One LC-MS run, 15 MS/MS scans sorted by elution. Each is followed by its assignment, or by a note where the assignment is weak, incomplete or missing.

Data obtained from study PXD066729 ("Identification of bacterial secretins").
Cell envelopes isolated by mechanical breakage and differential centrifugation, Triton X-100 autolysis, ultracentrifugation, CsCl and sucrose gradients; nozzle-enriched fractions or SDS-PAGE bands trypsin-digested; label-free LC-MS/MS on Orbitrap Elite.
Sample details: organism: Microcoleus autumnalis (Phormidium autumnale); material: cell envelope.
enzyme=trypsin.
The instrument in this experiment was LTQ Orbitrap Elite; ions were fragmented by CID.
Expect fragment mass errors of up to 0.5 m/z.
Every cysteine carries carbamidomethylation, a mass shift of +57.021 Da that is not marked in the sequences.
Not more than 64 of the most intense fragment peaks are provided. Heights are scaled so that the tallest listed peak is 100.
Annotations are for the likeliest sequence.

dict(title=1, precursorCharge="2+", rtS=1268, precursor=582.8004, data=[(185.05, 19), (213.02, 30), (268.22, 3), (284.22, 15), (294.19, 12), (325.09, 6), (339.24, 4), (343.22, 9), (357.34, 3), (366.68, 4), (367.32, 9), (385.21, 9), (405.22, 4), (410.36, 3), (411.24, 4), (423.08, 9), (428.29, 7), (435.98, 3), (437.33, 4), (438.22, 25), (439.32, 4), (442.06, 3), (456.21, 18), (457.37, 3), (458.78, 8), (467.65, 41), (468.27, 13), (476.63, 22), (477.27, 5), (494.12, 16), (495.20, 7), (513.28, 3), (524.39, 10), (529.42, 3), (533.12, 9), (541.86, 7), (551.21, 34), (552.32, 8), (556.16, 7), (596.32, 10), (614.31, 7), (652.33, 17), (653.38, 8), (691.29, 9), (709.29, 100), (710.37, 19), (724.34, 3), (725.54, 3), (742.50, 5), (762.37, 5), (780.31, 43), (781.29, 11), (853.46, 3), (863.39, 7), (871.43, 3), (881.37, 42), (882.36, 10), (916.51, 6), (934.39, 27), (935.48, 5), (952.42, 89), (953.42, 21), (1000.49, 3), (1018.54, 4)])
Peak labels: 294.19 is y2, 423.08 is y3, 494.12 is y4, 551.21 is y5, 652.33 is y6, 709.29 is y7, 780.31 is y8, 881.37 is y9, 952.42 is y10, 476.63 is y10^2+, 213.02 is b2, 284.22 is b3, 385.21 is b4, 456.21 is b5, 513.28 is b6, 614.31 is b7, 742.50 is b9, 871.43 is b10, 1018.54 is b11, 405.22 is y3-H2O, 691.29 is y7-H2O, 762.37 is y8-H2O, 863.39 is y9-H2O, 934.39 is y10-H2O, 467.65 is y10-H2O^2+, 524.39 is y11-H2O^2+, 367.32 is b4-H2O, 438.22 is b5-H2O, 596.32 is b7-H2O, 724.34 is b9-H2O, 853.46 is b10-H2O, 1000.49 is b11-H2O, 185.05 is a2, 357.34 is a4, 428.29 is a5, 533.12 is y5-H2O or y11^2+, 439.32 is b5-H2O M+1, 457.37 is b5 M+1, 552.32 is y5 M+1, 710.37 is y7 M+1, 781.29 is y8 M+1, 882.36 is y9 M+1, 953.42 is y10 M+1
Ranking:
- VIATAGTGAEM[Oxidation]K (99%)
Precursor error: +0.5 ppm
Bonds covered: 10 of 11
Stretches of unproven order: V1-I2

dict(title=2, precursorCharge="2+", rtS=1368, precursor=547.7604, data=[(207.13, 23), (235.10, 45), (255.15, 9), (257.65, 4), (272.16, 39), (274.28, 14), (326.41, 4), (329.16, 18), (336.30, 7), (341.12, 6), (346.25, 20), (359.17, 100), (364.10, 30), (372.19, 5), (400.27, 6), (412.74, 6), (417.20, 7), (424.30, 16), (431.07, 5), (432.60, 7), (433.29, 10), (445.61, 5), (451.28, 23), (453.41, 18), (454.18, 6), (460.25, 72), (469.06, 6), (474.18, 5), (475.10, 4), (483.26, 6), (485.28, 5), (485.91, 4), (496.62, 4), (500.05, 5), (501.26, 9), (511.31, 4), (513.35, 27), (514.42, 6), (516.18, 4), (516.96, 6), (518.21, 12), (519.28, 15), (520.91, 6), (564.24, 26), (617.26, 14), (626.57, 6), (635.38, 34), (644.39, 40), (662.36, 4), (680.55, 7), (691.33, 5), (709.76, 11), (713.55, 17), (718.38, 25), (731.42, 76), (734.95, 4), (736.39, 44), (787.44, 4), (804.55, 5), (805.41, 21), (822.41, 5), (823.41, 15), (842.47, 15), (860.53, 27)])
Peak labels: 272.16 is y2, 359.17 is y3, 460.25 is y4, 644.39 is y6, 731.42 is y7, 860.53 is y8, 235.10 is b2, 364.10 is b3, 451.28 is b4, 564.24 is b5, 635.38 is b6, 736.39 is b7, 823.41 is b8, 255.15 is y2-NH3, 341.12 is y3-H2O, 513.35 is y5-H2O, 842.47 is y8-H2O, 346.25 is b3-H2O, 433.29 is b4-H2O, 617.26 is b6-H2O, 718.38 is b7-H2O, 805.41 is b8-H2O, 207.13 is a2, 514.42 is y5-H2O M+1
Ranking:
- M[Dioxidation]AESLATSPR (85%)
- something else (15%)
Precursor error: -1.0 ppm
Bonds covered: 7 of 9
Stretches of unproven order: M1-A2, P9-R10

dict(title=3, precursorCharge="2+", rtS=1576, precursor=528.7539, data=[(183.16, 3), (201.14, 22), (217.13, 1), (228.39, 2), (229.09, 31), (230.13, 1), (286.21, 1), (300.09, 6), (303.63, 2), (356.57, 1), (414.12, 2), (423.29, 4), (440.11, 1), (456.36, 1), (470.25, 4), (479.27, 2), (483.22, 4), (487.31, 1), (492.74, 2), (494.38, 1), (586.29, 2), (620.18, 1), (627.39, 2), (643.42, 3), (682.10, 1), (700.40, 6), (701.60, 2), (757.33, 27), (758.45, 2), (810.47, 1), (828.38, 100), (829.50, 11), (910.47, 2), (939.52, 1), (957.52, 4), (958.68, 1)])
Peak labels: 423.29 is y3, 643.42 is y5, 700.40 is y6, 757.33 is y7, 828.38 is y8, 957.52 is y9, 479.27 is y9^2+, 229.09 is b2, 300.09 is b3, 470.25 is y9-H2O^2+, 201.14 is a2, 701.60 is y6 M+1, 758.45 is y7 M+1, 829.50 is y8 M+1, 958.68 is y9 M+1
Ranking:
- VEAGGGYFQ[Deamidated]K (95%)
Precursor error: +0.8 ppm
Bonds covered: 6 of 9
Stretches of unproven order: G6-Y7, F8-K10

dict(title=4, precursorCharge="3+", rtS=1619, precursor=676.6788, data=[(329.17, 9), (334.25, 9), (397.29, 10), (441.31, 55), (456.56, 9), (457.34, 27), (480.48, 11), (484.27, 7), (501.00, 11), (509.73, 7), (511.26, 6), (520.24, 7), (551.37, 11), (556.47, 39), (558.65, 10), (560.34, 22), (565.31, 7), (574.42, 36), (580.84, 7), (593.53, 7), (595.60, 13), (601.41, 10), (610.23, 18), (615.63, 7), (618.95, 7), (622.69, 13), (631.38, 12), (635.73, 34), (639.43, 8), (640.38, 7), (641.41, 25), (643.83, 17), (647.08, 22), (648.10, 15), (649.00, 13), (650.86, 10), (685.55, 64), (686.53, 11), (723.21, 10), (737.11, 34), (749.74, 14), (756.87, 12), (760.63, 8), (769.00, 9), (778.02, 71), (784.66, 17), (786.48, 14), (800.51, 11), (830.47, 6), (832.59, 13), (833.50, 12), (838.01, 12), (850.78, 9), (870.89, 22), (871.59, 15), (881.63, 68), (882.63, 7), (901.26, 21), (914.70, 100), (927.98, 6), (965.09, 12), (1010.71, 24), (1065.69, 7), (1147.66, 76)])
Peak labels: 329.17 is y3, 457.34 is y4, 556.47 is y5, 685.55 is y6, 784.66 is y7, 881.63 is y8, 441.31 is y8^2+, 635.73 is y11^2+, 749.74 is y13^2+, 778.02 is y14^2+, 914.70 is y16^2+, 965.09 is y17^2+, 1010.71 is b9, 1147.66 is b10, 574.42 is b10^2+, 737.11 is b13^2+, 786.48 is b14^2+, 850.78 is b15^2+, 641.41 is b6-H2O, 565.31 is b10-H2O^2+, 686.53 is y6 M+1, 882.63 is y8 M+1
Ranking:
- VTSWGQVTEHPVEVKPGR + a sodium ion in place of a proton (+21.982 Da) (site open) (90%)

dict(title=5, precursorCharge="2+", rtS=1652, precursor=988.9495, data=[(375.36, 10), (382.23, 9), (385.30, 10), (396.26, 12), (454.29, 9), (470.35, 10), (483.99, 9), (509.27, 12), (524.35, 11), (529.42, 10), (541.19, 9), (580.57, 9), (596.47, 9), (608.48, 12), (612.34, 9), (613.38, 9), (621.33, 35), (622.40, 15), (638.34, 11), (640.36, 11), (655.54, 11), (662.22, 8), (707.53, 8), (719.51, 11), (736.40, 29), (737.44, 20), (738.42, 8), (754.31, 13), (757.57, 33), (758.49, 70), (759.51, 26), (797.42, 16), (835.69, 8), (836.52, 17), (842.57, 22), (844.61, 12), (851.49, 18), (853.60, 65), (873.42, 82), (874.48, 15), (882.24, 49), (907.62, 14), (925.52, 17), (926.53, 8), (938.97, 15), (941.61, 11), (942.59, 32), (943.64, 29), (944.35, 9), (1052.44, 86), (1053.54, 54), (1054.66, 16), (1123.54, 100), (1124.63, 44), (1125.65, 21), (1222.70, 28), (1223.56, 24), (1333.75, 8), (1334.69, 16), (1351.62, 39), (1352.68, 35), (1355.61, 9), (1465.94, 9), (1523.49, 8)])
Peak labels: 621.33 is y6, 736.40 is y7, 851.49 is y8, 1052.44 is y10, 1123.54 is y11, 1351.62 is y13, 882.24 is y18^2+, 938.97 is y19^2+, 1355.61 is b14, 608.48 is b7-NH3, 836.52 is b9-NH3, 907.62 is b10-NH3, 853.60 is b9 or y17^2+, 1222.70 is b13-H2O or y12, 622.40 is y6 M+1, 1053.54 is y10 M+1, 1124.63 is y11 M+1, 1352.68 is y13 M+1
Ranking:
- VNGPSGIEVASNDDGCATGR via the M+1 peak (90%)
Bonds covered: 8 of 19
Stretches of unproven order: G3-I7, E8-V9, S11-N12, G15-R20

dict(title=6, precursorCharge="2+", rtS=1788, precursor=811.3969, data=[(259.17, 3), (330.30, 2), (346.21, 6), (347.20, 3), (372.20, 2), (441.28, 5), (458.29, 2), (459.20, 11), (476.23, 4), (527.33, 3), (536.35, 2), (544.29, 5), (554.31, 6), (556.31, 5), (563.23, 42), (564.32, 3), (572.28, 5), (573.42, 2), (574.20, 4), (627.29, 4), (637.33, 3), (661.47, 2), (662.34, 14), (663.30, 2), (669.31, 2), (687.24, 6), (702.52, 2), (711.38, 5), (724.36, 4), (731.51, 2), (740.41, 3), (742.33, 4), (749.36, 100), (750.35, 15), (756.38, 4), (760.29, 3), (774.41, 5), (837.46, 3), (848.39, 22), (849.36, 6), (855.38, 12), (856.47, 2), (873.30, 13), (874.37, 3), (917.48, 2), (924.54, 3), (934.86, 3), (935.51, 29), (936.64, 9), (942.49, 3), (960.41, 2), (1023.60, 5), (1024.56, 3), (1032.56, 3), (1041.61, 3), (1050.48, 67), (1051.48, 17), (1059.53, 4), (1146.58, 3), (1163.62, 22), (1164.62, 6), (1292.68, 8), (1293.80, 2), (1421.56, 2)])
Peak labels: 347.20 is y3, 476.23 is y4, 563.23 is y5, 662.34 is y6, 749.36 is y7, 848.39 is y8, 935.51 is y9, 1050.48 is y10, 1163.62 is y11, 1292.68 is y12, 1421.56 is y13, 711.38 is y13^2+, 459.20 is b4, 572.28 is b5, 687.24 is b6, 774.41 is b7, 873.30 is b8, 960.41 is b9, 1059.53 is b10, 458.29 is y4-H2O, 917.48 is y9-H2O, 1032.56 is y10-H2O, 441.28 is b4-H2O, 554.31 is b5-H2O, 669.31 is b6-H2O, 756.38 is b7-H2O, 855.38 is b8-H2O, 942.49 is b9-H2O, 1041.61 is b10-H2O, 544.29 is a5, 564.32 is y5 M+1, 573.42 is b5 M+1, 663.30 is y6 M+1, 750.35 is y7 M+1, 849.36 is y8 M+1, 874.37 is b8 M+1, 936.64 is y9 M+1, 1051.48 is y10 M+1, 1164.62 is y11 M+1, 1293.80 is y12 M+1
Ranking:
- LSEQ[Deamidated]IDSVSVSEEAK (98%)
Precursor error: +3.8 ppm
Bonds covered: 11 of 14
Stretches of unproven order: L1-S2, E13-K15

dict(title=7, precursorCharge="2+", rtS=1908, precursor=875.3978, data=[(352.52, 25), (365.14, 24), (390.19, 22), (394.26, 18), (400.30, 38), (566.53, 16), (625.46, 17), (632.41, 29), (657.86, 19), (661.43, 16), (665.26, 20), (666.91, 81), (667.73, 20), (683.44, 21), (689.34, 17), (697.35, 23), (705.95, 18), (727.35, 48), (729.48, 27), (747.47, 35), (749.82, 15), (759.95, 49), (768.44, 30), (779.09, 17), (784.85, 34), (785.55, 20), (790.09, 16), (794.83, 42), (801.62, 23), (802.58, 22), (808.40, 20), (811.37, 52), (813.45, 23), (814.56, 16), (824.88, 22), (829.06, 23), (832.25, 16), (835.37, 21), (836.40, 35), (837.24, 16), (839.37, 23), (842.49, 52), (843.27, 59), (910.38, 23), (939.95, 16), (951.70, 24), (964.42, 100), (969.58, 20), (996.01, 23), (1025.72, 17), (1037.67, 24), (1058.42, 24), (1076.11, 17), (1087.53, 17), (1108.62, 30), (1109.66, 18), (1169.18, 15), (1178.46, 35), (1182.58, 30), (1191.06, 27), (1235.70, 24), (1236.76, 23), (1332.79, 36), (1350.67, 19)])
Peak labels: 632.41 is y6, 747.47 is y7, 964.42 is y9, 1178.46 is y11, 1235.70 is y12, 1332.79 is y13, 666.91 is y13^2+, 811.37 is y15^2+, 843.27 is b9, 729.48 is y7-H2O, 400.30 is b4-H2O, 768.44 is b8-H2O, 390.19 is a4, 1236.76 is y12 M+1
Ranking:
- AGCEPGTLGCN[Deamidated]LSVASR (98%)
Precursor error: -0.6 ppm
Bonds covered: 8 of 16
Stretches of unproven order: A1-G2, C3-E4, T7-L8, L12-R17

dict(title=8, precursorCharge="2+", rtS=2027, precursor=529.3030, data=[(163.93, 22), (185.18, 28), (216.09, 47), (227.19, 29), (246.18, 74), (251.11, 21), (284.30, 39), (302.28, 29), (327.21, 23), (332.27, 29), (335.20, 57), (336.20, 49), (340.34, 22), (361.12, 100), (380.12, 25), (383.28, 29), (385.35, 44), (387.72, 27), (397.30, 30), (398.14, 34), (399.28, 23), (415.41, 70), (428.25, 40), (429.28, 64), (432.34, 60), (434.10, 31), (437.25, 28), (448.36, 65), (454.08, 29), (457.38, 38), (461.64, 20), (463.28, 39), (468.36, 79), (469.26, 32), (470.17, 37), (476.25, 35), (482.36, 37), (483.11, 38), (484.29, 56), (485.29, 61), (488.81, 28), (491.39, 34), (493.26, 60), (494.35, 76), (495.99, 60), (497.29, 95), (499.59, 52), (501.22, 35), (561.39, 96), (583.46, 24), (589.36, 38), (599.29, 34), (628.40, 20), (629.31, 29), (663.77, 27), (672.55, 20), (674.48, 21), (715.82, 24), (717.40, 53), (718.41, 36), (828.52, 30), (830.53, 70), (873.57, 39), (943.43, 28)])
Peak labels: 246.18 is y2, 361.12 is y3, 448.36 is y4, 561.39 is y5, 674.48 is y6, 873.57 is y8, 437.25 is y8^2+, 185.18 is b2, 497.29 is b5
Ranking:
- ALAQLLSN[Deamidated]AR (98%)
Precursor error: -1.2 ppm
Bonds covered: 6 of 9
Stretches of unproven order: A1-L2, A3-Q4, A9-R10

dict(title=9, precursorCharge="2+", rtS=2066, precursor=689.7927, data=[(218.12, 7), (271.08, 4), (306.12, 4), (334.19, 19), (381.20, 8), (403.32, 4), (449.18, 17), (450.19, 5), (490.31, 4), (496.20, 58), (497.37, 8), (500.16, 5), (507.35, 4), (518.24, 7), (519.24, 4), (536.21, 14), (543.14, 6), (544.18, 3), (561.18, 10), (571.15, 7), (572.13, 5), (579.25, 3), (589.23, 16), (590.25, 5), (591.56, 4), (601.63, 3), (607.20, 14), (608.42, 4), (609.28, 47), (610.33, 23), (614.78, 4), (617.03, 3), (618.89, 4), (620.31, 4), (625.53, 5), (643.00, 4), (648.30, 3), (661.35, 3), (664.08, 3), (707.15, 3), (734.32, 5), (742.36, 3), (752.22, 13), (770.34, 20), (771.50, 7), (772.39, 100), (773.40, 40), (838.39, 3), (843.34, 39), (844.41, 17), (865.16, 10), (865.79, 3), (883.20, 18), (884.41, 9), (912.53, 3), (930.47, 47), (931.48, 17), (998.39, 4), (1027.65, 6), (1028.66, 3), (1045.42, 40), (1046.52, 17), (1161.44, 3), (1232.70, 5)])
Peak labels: 218.12 is y2, 381.20 is y3, 496.20 is y4, 609.28 is y5, 772.39 is y6, 843.34 is y7, 930.47 is y8, 1045.42 is y9, 334.19 is b2, 449.18 is b3, 536.21 is b4, 607.20 is b5, 770.34 is b6, 998.39 is b8, 1161.44 is b9, 912.53 is y8-H2O, 518.24 is b4-H2O, 589.23 is b5-H2O, 752.22 is b6-H2O, 306.12 is a2, 579.25 is a5, 742.36 is a6, 450.19 is b3 M+1, 497.37 is y4 M+1, 590.25 is b5-H2O M+1, 610.33 is y5 M+1, 771.50 is b6 M+1, 773.40 is y6 M+1, 844.41 is y7 M+1, 931.48 is y8 M+1, 1046.52 is y9 M+1
Ranking:
- DW[Dioxidation]DSAYIDYAK (90%)
Precursor error: -1.2 ppm
Bonds covered: 8 of 10
Stretches of unproven order: D1-W2, A10-K11

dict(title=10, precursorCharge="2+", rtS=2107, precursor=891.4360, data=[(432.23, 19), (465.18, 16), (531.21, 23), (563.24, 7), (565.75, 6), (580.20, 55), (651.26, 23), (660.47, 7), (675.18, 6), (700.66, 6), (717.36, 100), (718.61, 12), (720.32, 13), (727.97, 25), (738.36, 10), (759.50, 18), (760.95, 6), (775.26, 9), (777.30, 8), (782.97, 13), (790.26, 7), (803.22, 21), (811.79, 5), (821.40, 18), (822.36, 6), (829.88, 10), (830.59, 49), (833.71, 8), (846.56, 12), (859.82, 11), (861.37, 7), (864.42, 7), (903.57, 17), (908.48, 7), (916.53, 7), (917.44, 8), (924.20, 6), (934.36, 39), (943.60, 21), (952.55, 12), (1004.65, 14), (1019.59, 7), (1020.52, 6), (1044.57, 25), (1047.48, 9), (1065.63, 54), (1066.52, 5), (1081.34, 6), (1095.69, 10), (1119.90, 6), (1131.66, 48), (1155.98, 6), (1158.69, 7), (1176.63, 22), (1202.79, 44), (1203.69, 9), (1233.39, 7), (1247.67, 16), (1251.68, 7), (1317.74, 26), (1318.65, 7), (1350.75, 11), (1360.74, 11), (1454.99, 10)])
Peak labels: 432.23 is y3, 531.21 is y4, 717.36 is y5, 830.59 is y6, 943.60 is y7, 1044.57 is y8, 1131.66 is y9, 1202.79 is y10, 1317.74 is y11, 727.97 is y12^2+, 465.18 is b4, 580.20 is b5, 651.26 is b6, 738.36 is b7, 952.55 is b9, 1065.63 is b10, 1251.68 is b11, 1350.75 is b12, 782.97 is y13-H2O^2+, 563.24 is b5-NH3, 720.32 is b7-H2O, 821.40 is b8-H2O, 934.36 is b9-H2O, 1047.48 is b10-H2O, 1066.52 is b10 M+1, 1203.69 is y10 M+1, 1318.65 is y11 M+1
Ranking:
- [Formyl]-NGQHDASTLIWVQER (80%)
- something else (20%)

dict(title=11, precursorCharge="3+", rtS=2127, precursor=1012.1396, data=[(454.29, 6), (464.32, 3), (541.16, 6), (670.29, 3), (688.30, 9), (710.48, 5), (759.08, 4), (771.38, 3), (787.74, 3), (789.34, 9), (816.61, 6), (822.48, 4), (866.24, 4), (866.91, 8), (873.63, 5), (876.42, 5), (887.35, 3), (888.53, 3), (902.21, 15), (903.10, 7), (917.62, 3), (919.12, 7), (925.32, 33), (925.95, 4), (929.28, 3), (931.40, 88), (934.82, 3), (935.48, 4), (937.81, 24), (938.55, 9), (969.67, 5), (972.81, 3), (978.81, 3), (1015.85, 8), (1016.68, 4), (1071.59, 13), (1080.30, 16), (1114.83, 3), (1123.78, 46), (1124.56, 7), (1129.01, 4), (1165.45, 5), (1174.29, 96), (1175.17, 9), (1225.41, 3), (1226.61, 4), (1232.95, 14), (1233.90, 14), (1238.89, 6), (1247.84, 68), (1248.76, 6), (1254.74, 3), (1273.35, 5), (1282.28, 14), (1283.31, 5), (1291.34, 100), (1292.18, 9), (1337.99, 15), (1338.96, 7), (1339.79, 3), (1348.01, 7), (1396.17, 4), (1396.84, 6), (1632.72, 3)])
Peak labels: 464.32 is y4, 710.48 is y6, 873.63 is y7, 1226.61 is y10, 816.61 is y14^2+, 866.91 is y15^2+, 902.21 is y16^2+, 937.81 is y17^2+, 1015.85 is y19^2+, 1080.30 is y20^2+, 1123.78 is y21^2+, 1174.29 is y22^2+, 1247.84 is y23^2+, 1291.34 is y24^2+, 1396.17 is y26^2+, 931.40 is y26^3+, 454.29 is b5, 541.16 is b6, 688.30 is b7, 789.34 is b8, 876.42 is b9, 1282.28 is y24-H2O^2+, 925.32 is y26-H2O^3+, 670.29 is b7-H2O, 771.38 is b8-H2O
Ranking:
- AGDPLSFTSQGVAATGGYQSQ[Deamidated]HYFVSETK (65%)
- AGDPLSFTSQGVAATGGYQ[Deamidated]SQHYFVSETK (30%)

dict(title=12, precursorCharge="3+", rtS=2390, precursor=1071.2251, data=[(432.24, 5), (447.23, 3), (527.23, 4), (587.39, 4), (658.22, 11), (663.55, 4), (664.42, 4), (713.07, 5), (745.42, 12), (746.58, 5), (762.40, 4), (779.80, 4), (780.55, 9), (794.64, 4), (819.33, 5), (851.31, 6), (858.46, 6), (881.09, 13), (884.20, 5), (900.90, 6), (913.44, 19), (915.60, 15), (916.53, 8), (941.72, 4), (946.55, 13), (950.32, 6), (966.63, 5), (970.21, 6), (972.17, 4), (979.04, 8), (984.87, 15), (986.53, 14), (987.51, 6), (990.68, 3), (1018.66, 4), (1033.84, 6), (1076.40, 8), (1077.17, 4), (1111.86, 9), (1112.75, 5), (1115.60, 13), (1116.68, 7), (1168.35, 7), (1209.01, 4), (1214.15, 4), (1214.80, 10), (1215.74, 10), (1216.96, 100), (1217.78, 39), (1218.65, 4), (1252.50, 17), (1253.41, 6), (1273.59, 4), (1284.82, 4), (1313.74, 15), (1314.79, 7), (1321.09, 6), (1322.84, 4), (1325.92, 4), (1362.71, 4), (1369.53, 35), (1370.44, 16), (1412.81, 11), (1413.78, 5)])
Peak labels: 432.24 is y3, 658.22 is y5, 745.42 is y6, 858.46 is y7, 915.60 is y8, 986.53 is y9, 1115.60 is y10, 1214.80 is y11, 1313.74 is y12, 1412.81 is y13, 1076.40 is y20^2+, 1111.86 is y21^2+, 1168.35 is y22^2+, 1216.96 is y23^2+, 1252.50 is y24^2+, 881.09 is y25^3+, 1369.53 is y26^2+, 913.44 is y26^3+, 946.55 is y27^3+, 984.87 is y28^3+, 1273.59 is b12, 794.64 is b15^2+, 762.40 is b7-H2O, 447.23 is a4, 746.58 is y6 M+1, 916.53 is y8 M+1, 987.51 is y9 M+1, 1116.68 is y10 M+1, 1314.79 is y12 M+1, 1413.78 is y13 M+1
Ranking:
- YPDVPHAPLAPDEGQLVVVVEAGLSPEKQ[Deamidated]R (95%)
Precursor error: -0.8 ppm
Bonds covered: 21 of 29
Stretches of unproven order: Y1-P2, P11-D12, E13-Q15, L16-V17, P26-E27, K28-R30

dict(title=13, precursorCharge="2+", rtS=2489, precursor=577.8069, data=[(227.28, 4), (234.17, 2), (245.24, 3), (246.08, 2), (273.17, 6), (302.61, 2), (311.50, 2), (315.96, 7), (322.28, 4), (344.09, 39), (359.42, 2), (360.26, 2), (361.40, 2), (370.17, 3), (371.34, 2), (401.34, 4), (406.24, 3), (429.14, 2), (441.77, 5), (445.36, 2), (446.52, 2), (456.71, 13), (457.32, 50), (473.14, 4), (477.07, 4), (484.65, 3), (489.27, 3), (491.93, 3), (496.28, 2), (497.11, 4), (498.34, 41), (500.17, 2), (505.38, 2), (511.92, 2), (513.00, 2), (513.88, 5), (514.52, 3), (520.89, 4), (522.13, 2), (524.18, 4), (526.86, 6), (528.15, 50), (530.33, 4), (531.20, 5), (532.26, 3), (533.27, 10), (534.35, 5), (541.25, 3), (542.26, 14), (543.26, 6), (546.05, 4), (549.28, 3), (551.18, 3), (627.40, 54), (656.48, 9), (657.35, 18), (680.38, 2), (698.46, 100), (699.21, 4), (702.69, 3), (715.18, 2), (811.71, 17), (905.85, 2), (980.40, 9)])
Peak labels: 401.34 is y3, 498.34 is y4, 627.40 is y5, 698.46 is y6, 811.71 is y7, 273.17 is b2, 344.09 is b3, 457.32 is b4, 528.15 is b5, 657.35 is b6, 980.40 is b9, 680.38 is y6-H2O, 245.24 is a2, 429.14 is a4
Ranking:
- [Formyl]-EDALAEPLLR (90%)
Precursor error: +1.2 ppm
Bonds covered: 7 of 9
Stretches of unproven order: E1-D2

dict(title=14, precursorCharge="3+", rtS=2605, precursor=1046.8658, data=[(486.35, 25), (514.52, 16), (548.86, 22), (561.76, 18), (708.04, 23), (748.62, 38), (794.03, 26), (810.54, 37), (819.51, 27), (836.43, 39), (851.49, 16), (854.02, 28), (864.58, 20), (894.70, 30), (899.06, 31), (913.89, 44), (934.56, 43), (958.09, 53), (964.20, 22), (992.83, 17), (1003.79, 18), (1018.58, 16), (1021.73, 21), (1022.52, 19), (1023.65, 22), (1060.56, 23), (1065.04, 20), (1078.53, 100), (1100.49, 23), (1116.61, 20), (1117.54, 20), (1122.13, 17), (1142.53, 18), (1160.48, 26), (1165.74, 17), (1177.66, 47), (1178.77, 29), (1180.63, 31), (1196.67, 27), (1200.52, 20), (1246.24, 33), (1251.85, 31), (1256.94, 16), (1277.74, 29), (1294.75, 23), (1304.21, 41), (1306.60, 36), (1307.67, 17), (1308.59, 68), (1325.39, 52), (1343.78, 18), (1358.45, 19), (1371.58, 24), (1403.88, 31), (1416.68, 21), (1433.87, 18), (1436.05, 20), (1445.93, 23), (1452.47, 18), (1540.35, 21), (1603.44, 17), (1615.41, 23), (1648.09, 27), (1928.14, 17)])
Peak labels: 748.62 is y6, 819.51 is y7, 934.56 is y8, 1078.53 is y10, 1177.66 is y11, 854.02 is y16^2+, 1065.04 is y20^2+, 1294.75 is y25^2+, 810.54 is b9, 851.49 is b18^2+, 1060.56 is y10-H2O, 1251.85 is b14-H2O, 708.04 is b15-H2O^2+, 899.06 is b19-H2O^2+, 1304.21 is b27-H2O^2+, 1178.77 is y11 M+1
Ranking:
- PVALAVTASSLGTTYPDGLFVGSDAFSNPQR (90%)
Precursor error: +2.7 ppm
Bonds covered: 10 of 30
Stretches of unproven order: P1-V6, T7-S9, S10-L11, G12-Y15, P16-G18, L19-F20, G22-S23, F26-R31

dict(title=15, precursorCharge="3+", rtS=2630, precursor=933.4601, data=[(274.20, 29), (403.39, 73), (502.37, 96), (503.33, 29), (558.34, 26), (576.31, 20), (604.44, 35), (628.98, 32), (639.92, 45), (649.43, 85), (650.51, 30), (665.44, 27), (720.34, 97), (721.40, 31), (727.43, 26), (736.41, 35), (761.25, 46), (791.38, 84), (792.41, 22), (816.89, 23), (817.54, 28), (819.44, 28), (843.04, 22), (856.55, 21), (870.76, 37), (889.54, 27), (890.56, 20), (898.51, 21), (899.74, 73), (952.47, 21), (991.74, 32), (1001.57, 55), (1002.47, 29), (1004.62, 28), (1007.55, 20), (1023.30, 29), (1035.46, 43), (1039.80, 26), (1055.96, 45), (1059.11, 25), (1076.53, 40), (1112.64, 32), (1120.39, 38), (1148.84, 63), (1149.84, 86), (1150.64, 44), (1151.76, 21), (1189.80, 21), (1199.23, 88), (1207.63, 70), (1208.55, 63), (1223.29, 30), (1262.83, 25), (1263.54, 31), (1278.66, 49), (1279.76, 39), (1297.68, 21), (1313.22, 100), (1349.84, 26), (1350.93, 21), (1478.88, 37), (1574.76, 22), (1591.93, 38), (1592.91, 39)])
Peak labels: 274.20 is y2, 403.39 is y3, 502.37 is y4, 649.43 is y5, 720.34 is y6, 791.38 is y7, 1035.46 is y9, 1207.63 is y11, 604.44 is y11^2+, 761.25 is y14^2+, 899.74 is y16^2+, 991.74 is y18^2+, 1055.96 is y19^2+, 576.31 is b5, 817.54 is b7, 1001.57 is b9, 1278.66 is b11, 1349.84 is b12, 1478.88 is b13, 1591.93 is b14, 1004.62 is b18^2+, 1263.54 is b23^2+, 1189.80 is b22-H2O^2+, 558.34 is b5-H2O or b10^2+, 503.33 is y4 M+1, 650.51 is y5 M+1, 721.40 is y6 M+1, 792.41 is y7 M+1, 1002.47 is b9 M+1, 1208.55 is y11 M+1, 1279.76 is b11 M+1, 1350.93 is b12 M+1, 1592.91 is b14 M+1
Ranking:
- LM[Dioxidation]ISVLQALNYAELGDDEAAM[Oxidation]VEVR (80%)
- something else (20%)